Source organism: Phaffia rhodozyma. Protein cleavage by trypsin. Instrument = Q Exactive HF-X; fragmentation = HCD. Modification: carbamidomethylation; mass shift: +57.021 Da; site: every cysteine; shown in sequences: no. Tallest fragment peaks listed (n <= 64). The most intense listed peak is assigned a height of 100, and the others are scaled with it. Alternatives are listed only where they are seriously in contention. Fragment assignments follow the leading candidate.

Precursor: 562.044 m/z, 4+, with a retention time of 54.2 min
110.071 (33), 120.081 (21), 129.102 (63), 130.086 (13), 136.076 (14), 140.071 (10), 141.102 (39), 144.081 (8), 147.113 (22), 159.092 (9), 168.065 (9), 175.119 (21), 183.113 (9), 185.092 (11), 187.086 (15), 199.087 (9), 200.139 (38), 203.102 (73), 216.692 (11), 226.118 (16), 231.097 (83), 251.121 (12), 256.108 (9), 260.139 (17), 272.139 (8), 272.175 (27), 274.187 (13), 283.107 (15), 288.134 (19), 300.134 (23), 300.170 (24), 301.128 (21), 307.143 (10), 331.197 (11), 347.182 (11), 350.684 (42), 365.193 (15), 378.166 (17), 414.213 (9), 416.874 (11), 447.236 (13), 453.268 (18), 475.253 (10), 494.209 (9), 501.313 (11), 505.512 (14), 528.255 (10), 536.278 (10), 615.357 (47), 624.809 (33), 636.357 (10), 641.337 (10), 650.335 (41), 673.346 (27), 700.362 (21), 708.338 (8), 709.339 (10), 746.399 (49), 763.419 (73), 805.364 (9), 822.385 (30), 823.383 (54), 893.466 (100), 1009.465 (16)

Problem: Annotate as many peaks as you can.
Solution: 110.071 [imm. H], 129.102 [y(1)-H2O], 130.086 [y(1)-NH3], 136.076 [imm. Y], 147.113 [y(1)], 159.092 [imm. W], 200.139 [a(2)], 331.197 [y(3)], 347.182 [b(3)-H2O], 350.684 [y(7)^2], 365.193 [b(3)], 414.213 [int. IHY], 416.874 [y(11)^3], 475.253 [y(5)], 528.255 [b(4)], 624.809 [y(11)^2], 641.337 [b(5)], 673.346 [y(17)^3], 700.362 [y(7)]

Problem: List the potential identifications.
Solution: NIHYILDKPWQHPQGSPSK, probability 99%

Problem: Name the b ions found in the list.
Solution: b3, b4 and b5.

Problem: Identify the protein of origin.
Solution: Glycosyl transferase family 8 protein (GTA8, A0A1C9U6A8), residues 267 to 285 (shared; other genes: 1).

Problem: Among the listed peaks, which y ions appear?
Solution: y1, y3, y5, y7, y11 and y17.